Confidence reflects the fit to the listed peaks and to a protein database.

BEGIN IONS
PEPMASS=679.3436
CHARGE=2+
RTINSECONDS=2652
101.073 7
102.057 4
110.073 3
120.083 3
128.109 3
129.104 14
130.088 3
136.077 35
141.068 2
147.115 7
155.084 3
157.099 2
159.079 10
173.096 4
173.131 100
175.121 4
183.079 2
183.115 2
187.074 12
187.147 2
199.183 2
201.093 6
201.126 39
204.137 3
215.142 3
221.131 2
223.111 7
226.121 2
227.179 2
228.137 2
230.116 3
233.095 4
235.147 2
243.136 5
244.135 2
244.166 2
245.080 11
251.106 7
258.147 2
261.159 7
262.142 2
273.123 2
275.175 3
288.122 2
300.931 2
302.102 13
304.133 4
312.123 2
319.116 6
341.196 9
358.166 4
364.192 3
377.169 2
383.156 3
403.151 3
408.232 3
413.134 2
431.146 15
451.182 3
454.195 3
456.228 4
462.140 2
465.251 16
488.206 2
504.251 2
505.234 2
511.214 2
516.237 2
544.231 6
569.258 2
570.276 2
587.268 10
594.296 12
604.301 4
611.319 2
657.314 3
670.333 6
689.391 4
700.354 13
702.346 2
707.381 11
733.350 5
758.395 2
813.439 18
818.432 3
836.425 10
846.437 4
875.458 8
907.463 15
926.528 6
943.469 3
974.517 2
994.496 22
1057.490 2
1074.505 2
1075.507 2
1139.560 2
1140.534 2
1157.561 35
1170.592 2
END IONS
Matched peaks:
mz,ion
147.12,y1 +K
261.16,y2 +N
408.23,y3 +F
465.25,y4 +G
594.30,y5 +E
707.38,y6 +I
836.43,y7 +E
907.46,y8 +A
994.50,y9 +S
1157.56,y10 +Y
201.13,b2 +TV
364.19,b3 +Y
129.10,y1-H2O
130.09,y1-NH3
244.14,y2-NH3
1139.56,y10-H2O
1140.53,y10-NH3
570.28,y10-H2O++
183.12,b2-H2O
504.25,b5-H2O
173.13,a2
670.33,p-H2O++
141.07,internal SA-H2O
159.08,internal SA
215.14,internal EI-CO
223.11,internal YS-CO
233.10,internal YS-H2O
243.14,internal EI
251.11,internal YS
288.12,internal SAE
102.06,imm E
120.08,imm F
136.08,imm Y
Peptide candidates:
1. TVYSAEIEGFNK - confident, 99%
PTMs: none
Elemental formula: C61H92N14O21
Mass error: +12.1 ppm
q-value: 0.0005
Protein's organism: Carnobacterium maltaromaticum
Stretches of unproven order: T1-V2
Probable second peptide in the scan: DADEILIMDHGK [z=2] - b2 187.07, y2 204.14, b3 302.10, y3 341.20, b4 431.15, y4 456.23, b5 544.23, y5 587.27, b6 657.31, y6 700.35, y7 813.44, y8 926.53, y10 1170.59

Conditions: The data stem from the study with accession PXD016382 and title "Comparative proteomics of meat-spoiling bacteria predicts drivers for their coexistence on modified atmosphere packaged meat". Experimental condition: material: bacterial cells; medium: meat simulation medium; time: exponential growth phase. The digest was prepared with trypsin. Measured on Q Exactive HF-X (HCD).